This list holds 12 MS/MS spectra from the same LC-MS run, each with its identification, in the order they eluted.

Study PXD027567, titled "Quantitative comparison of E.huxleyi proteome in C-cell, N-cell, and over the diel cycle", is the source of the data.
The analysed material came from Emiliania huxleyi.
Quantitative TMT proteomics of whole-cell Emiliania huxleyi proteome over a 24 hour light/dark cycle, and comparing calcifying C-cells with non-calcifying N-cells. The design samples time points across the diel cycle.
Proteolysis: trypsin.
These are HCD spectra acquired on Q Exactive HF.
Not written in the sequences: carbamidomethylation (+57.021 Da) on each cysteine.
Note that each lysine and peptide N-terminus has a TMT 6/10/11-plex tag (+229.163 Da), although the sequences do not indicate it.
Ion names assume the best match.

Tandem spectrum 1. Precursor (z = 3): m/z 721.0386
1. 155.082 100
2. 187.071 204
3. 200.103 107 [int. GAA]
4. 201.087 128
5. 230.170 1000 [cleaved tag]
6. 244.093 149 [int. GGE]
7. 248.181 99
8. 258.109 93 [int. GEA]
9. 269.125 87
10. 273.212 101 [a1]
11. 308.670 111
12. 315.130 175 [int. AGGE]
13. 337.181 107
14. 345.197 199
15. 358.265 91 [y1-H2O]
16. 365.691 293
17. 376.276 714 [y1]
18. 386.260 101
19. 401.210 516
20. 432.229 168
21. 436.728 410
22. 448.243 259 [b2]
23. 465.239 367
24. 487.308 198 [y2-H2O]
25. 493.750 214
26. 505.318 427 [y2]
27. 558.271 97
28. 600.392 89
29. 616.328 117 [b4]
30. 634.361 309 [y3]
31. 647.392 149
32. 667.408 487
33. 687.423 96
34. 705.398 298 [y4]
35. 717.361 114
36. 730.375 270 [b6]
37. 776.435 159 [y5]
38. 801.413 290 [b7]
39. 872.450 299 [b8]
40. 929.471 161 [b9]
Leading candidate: AM(ox)PAGGAAGGEAGAAAAEEK, probability 99%
Modifications: oxidation on M2
Calculated mass: 2160.0887 Da
Share of listed intensity explained: 56%
Precursor neutral mass: 2160.094 Da

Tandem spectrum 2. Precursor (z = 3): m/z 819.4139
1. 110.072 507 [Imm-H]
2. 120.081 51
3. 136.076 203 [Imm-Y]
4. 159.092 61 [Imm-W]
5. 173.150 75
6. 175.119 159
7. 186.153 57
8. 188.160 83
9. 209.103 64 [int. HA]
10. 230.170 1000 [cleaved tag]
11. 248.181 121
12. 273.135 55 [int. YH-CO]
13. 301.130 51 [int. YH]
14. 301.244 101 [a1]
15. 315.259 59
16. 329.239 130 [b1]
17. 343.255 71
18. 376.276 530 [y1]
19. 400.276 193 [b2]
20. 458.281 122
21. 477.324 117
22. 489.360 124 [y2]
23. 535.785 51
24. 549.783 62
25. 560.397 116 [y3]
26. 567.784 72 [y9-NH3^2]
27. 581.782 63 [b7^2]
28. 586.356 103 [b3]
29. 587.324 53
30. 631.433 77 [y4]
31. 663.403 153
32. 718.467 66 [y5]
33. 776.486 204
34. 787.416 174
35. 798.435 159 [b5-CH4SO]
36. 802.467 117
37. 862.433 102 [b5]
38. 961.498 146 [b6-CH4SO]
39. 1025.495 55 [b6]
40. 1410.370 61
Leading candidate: VAWM(ox)EYHAACGDTSAALK with an M+1 precursor, probability 99%
Modifications: oxidation on M4
Calculated mass: 2454.2077 Da
Share of listed intensity explained: 69%
Precursor neutral mass: 2455.220 Da (M+1 peak)

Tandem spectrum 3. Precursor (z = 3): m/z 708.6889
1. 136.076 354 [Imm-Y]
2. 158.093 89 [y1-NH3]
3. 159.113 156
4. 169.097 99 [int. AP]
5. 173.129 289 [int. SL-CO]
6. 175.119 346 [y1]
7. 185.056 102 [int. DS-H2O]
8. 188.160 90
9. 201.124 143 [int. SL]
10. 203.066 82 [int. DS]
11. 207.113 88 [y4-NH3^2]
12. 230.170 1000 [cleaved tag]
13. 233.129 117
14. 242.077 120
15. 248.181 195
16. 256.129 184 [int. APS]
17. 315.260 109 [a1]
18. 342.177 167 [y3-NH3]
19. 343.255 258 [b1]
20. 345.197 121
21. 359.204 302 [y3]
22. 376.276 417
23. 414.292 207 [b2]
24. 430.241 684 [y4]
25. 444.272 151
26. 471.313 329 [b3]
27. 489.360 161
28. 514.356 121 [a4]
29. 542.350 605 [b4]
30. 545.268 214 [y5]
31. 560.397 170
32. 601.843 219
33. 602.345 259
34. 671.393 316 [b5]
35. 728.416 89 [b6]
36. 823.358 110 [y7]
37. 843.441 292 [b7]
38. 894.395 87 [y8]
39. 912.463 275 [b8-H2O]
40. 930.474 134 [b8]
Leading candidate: LAGAEGDSVSLAYDDAPSR with an M+1 precursor, probability 99%
Modifications: only the fixed ones
Calculated mass: 2122.0381 Da
Share of listed intensity explained: 76%
Precursor neutral mass: 2123.045 Da (M+1 peak)

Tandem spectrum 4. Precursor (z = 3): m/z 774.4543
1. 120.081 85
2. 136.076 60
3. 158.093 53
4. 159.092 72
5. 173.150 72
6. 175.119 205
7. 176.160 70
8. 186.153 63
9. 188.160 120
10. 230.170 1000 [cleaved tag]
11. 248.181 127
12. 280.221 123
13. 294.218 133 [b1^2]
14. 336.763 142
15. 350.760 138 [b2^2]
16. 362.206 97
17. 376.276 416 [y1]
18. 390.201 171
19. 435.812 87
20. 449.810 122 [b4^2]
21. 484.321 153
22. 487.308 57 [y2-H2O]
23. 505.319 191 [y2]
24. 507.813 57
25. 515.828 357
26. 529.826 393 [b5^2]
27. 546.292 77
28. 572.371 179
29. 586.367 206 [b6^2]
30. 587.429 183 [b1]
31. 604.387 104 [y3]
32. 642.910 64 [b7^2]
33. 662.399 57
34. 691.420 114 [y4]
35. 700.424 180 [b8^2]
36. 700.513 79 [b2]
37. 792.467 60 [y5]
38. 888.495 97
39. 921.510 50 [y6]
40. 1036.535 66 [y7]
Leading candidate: KLPTCLIDETSVEK with an M+1 precursor, probability 99%
Modifications: only the fixed ones
Calculated mass: 2319.3328 Da
Share of listed intensity explained: 58%
Precursor neutral mass: 2320.341 Da (M+1 peak)

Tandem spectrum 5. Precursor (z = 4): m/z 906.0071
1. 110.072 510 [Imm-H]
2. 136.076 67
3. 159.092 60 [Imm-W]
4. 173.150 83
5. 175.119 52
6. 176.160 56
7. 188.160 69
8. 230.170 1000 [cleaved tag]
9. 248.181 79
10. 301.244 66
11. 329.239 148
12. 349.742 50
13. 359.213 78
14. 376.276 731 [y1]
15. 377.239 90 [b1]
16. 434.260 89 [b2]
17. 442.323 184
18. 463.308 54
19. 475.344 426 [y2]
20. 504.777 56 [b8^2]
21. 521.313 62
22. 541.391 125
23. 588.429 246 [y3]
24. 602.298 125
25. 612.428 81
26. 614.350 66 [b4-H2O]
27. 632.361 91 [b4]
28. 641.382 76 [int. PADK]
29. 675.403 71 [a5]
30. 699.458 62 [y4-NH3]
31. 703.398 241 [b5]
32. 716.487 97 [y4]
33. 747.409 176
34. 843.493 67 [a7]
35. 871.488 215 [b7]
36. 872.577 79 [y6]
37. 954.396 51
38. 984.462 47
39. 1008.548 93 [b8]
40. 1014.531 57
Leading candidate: FGPTAPAHPADKPWTNLETQEGVQLVK with an M+2 precursor, probability 90%
Modifications: only the fixed ones
Calculated mass: 3617.9815 Da
Share of listed intensity explained: 72%
Precursor neutral mass: 3619.999 Da (M+2 peak)

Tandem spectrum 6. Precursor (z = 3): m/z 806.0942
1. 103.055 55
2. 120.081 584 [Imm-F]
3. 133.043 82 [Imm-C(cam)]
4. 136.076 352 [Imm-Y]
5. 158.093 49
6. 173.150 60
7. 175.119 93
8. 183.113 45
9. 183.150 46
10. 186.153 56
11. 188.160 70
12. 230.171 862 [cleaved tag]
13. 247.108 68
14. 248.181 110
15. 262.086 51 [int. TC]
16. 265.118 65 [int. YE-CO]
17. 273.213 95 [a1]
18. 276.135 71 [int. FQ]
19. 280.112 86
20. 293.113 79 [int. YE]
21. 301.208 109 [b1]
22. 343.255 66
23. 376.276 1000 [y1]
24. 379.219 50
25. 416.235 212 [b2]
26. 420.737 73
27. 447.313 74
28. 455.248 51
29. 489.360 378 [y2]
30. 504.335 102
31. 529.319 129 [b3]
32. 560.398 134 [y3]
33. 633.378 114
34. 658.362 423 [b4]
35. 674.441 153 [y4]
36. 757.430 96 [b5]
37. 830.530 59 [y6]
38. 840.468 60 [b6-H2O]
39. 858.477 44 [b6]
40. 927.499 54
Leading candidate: ADIEVTCFQYEGVNAIK with an M+1 precursor, probability 99%
Modifications: only the fixed ones
Calculated mass: 2414.2557 Da
Share of listed intensity explained: 79%
Precursor neutral mass: 2415.261 Da (M+1 peak)

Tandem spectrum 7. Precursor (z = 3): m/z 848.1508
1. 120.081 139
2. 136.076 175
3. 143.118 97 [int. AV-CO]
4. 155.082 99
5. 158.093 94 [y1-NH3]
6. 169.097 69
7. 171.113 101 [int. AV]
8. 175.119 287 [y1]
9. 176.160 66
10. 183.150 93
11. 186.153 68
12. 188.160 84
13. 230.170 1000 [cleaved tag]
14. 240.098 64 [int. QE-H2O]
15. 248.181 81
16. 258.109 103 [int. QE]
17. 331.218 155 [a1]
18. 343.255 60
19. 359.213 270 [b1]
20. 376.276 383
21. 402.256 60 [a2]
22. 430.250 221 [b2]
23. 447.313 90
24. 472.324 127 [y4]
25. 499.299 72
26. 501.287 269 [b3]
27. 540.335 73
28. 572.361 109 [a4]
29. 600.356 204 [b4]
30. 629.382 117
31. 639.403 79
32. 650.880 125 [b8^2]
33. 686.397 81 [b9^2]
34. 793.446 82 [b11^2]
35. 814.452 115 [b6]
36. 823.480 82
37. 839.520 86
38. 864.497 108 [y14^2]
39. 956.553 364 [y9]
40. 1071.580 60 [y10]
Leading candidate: EAAVVDKEAVDGAVQELLAR with an M+1 precursor, probability 99%
Modifications: only the fixed ones
Calculated mass: 2540.4216 Da
Share of listed intensity explained: 68%
Precursor neutral mass: 2541.431 Da (M+1 peak)

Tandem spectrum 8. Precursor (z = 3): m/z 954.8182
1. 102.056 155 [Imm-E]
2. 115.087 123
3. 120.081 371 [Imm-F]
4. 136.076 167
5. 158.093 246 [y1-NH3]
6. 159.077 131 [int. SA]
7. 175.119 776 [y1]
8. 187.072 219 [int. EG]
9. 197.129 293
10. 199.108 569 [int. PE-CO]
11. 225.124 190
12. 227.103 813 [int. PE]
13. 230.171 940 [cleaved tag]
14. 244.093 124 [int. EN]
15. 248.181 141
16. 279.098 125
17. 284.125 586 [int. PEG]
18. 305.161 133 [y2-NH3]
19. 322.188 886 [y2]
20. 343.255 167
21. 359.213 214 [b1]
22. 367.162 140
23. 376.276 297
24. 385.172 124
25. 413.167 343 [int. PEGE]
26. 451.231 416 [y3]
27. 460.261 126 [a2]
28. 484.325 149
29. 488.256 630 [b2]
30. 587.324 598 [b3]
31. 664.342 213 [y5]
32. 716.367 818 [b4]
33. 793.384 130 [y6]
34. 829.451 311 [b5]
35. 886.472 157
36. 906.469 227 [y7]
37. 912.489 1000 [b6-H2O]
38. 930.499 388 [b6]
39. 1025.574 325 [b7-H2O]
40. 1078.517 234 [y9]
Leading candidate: EEVELTIPEGEGSALGDIENVEFR with an M+1 precursor, probability 99%
Modifications: only the fixed ones
Calculated mass: 2860.4181 Da
Share of listed intensity explained: 85%
Precursor neutral mass: 2861.433 Da (M+1 peak)

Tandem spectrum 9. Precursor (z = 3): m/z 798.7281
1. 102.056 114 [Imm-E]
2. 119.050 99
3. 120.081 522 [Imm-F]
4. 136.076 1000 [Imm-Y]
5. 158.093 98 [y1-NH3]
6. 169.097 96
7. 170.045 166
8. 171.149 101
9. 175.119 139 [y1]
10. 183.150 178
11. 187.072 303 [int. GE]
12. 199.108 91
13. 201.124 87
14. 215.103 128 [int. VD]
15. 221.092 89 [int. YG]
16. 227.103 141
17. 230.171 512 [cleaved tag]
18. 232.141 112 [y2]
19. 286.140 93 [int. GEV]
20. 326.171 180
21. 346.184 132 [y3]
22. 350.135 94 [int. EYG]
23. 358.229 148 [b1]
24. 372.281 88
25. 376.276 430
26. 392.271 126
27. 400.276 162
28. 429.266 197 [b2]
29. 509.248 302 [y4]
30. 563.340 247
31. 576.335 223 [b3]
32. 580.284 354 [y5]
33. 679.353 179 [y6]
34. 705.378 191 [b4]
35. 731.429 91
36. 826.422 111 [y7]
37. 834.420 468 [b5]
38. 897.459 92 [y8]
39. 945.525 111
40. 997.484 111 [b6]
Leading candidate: QAFEEYGEVVDAFVAYNGR with an M+1 precursor, probability 99%
Modifications: only the fixed ones
Calculated mass: 2392.1538 Da
Share of listed intensity explained: 70%
Precursor neutral mass: 2393.162 Da (M+1 peak)

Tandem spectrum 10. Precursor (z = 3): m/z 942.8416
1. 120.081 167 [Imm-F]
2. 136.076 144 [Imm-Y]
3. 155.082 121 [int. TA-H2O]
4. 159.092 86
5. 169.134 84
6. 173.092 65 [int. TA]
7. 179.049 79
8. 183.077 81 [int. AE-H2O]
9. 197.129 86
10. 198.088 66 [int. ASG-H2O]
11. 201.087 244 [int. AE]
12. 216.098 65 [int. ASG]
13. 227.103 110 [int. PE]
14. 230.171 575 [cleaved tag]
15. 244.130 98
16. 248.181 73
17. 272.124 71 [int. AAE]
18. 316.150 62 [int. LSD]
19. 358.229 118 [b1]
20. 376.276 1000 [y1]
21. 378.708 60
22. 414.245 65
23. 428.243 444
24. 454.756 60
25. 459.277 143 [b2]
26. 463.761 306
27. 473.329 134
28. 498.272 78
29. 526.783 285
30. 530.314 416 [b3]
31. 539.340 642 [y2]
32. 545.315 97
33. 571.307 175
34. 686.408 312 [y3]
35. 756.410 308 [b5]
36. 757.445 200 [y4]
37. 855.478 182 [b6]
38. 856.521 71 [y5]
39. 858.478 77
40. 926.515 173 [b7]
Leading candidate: QTAPEVASGAAEAELSDLVAFYK with an M+1 precursor, probability 99%
Modifications: only the fixed ones
Calculated mass: 2824.4900 Da
Share of listed intensity explained: 70%
Precursor neutral mass: 2825.503 Da (M+1 peak)

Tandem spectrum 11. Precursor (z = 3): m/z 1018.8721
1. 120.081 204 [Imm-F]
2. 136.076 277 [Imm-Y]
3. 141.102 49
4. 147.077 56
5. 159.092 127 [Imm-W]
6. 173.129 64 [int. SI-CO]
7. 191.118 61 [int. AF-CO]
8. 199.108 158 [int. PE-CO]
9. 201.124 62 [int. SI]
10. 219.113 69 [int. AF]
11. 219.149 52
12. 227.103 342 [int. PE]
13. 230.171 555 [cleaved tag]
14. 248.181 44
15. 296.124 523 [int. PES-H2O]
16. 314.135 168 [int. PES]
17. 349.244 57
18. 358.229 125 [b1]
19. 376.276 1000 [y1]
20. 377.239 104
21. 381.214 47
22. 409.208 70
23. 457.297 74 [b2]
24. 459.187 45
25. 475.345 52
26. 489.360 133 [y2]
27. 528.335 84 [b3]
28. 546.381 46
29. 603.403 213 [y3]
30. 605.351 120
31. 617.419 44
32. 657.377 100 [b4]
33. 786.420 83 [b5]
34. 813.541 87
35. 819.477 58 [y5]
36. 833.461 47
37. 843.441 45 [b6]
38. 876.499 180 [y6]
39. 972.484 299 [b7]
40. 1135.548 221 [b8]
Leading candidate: QVAEEGEYPESIAFVLWGTDNIK with an M+1 precursor, probability 99%
Modifications: only the fixed ones
Calculated mass: 3052.5799 Da
Share of listed intensity explained: 85%
Precursor neutral mass: 3053.594 Da (M+1 peak)

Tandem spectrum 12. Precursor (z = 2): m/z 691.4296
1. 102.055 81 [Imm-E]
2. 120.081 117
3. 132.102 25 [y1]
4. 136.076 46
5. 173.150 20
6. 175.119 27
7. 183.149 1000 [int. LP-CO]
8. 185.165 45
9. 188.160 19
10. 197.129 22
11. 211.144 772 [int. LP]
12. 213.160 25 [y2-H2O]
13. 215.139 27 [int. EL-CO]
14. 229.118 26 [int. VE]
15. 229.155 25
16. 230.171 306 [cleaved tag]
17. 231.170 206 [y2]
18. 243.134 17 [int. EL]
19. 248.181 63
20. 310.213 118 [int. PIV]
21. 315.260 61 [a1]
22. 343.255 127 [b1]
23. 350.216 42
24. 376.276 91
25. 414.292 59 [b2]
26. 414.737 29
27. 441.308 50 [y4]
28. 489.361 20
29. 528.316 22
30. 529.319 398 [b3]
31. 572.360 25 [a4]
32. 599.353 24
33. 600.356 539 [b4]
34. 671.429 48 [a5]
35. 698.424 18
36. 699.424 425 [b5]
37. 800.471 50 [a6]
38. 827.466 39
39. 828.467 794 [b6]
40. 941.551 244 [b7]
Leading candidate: IADAVELPIVL, probability 99%
Modifications: only the fixed ones
Calculated mass: 1380.8431 Da
Share of listed intensity explained: 89%
Precursor neutral mass: 1380.845 Da